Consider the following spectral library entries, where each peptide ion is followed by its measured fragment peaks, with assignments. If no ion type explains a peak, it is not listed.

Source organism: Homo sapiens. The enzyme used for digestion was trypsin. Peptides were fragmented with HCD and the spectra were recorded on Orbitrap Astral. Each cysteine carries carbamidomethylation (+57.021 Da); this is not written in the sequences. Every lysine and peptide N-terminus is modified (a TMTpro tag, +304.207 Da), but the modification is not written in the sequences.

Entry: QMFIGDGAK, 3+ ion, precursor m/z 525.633
- 564.312 / 999 <b2>
- 451.319 / 804 <y1>
- 120.080 / 802 <immonium F>
- 711.377 / 602 <b3>
- 433.271 / 470 <b1>
- 751.422 / 225 <y5>
- 683.382 / 217 <a3>
- 579.381 / 195 <y3>
- 824.466 / 189 <b4>
- 305.214 / 169 <tag ion>
- 522.355 / 160 <y2>
- 733.411 / 135 <y5-H2O>
- 367.209 / 128 <y5-H2O++>
- 173.056 / 106 <internal GD>
- 405.278 / 103 <a1>
- 796.466 / 102 <a4>
- 519.622 / 86 <p-H2O+++>
- 536.318 / 76 <a2>
- 1053.524 / 68 <b7>
- 864.511 / 62 <y6>
- 1036.516 / 57 <b7-NH3>
- 434.291 / 49 <y1-NH3>
Certainty: 99%

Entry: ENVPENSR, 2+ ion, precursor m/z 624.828
- 175.118 / 999 <y1>
- 647.366 / 806 <b3>
- 434.257 / 593 <b1>
- 585.263 / 524 <y5-NH3>
- 376.193 / 462 <y3>
- 359.169 / 436 <y3-NH3>
- 602.287 / 418 <y5>
- 815.401 / 387 <y7>
- 701.354 / 334 <y6>
- 305.215 / 334 <tag ion>
- 487.229 / 271 <y4-H2O>
- 112.086 / 244 <immonium R-NH3>
Certainty: 98%

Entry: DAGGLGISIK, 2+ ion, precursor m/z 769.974
- 420.242 / 999 <b1>
- 451.321 / 844 <y1>
- 718.407 / 471 <b5>
- 305.215 / 447 <tag ion>
- 651.441 / 386 <y3>
- 888.510 / 348 <b7>
- 775.429 / 283 <b6>
- 1088.625 / 265 <b9>
- 491.276 / 250 <b2>
- 564.405 / 236 <y2>
- 860.517 / 209 <a7>
- 1048.664 / 172 <y8>
- 605.330 / 152 <b4>
- 957.534 / 149 <b8-H2O>
- 934.630 / 117 <y6>
Certainty: 99%

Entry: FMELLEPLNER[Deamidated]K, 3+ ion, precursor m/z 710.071
- 451.319 / 999 <y1>
- 825.448 / 861 <b4>
- 712.363 / 808 <b3>
- 452.285 / 556 <b1>
- 1068.577 / 361 <b6 M+1>
- 183.149 / 357 <internal PL-CO>
- 938.531 / 347 <b5>
- 1067.574 / 298 <b6>
- 583.321 / 255 <b2>
- 591.376 / 233 <y2-NH3>
- 211.144 / 168 <internal PL>
- 305.215 / 140 <tag ion>
- 325.185 / 134 <internal PLN>
- 608.406 / 130 <y2>
- 720.418 / 125 <y3-NH3>
- 851.487 / 123 <y4>
- 834.461 / 122 <y4-NH3>
- 244.092 / 121 <internal NE>
- 1044.604 / 112 <y6-NH3>
- 522.800 / 109 <y6-NH3++>
- 120.080 / 97 <immonium F>
- 797.451 / 87 <a4>
- 243.134 / 77 <internal EL>
- 454.227 / 75 <internal EPLN>
- 424.289 / 73 <a1>
- 216.098 / 65 <internal NE-CO>
- 1061.622 / 57 <y6>
- 296.191 / 47 <y2-NH3++>
- 684.371 / 47 <a3>
- 555.330 / 46 <a2>
- 357.177 / 42 <internal LNE>
Certainty: 90%